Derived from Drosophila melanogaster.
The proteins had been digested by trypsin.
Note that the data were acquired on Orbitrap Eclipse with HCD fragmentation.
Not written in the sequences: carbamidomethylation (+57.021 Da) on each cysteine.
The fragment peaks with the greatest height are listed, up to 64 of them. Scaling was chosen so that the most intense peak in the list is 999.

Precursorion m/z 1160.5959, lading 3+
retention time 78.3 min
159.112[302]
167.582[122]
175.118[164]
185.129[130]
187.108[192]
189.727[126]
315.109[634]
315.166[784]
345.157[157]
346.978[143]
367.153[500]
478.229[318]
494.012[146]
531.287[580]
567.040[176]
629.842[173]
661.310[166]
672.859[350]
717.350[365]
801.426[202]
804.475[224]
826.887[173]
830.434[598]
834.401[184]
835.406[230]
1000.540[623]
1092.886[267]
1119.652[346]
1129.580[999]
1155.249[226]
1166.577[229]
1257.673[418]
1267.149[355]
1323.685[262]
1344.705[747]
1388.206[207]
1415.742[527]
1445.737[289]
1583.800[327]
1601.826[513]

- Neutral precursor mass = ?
  Neutral mass = 3 × (m/z − 1.00728) = 3478.766 Da.

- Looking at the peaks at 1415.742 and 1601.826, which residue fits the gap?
  Subtraction gives 186.084, which matches the residue mass of tryptophan (W) (186.079).

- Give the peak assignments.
  y1 175.118
y4 531.287
y6 717.350
y7 830.434
y9 1000.540
y10 1129.580
y11 1257.673
y12 1344.705
y12 2+ 672.859
y13 1415.742
y14 1601.826
y23 2+ 1267.149
y24 2+ 1323.685
y25 2+ 1388.206
b2 187.108
b3 315.166
b4 478.229
b7 834.401
y14-H2O 1583.800
a2 159.112
int. LA 185.129
int. WAS 345.157

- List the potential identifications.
  SVQYLNEIKDSVVAGFQWASKEGILADENLR
Match probability: 0.99

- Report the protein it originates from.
  Eukaryotic translation elongation factor 2 (eEF2, P13060), residues 654 to 684.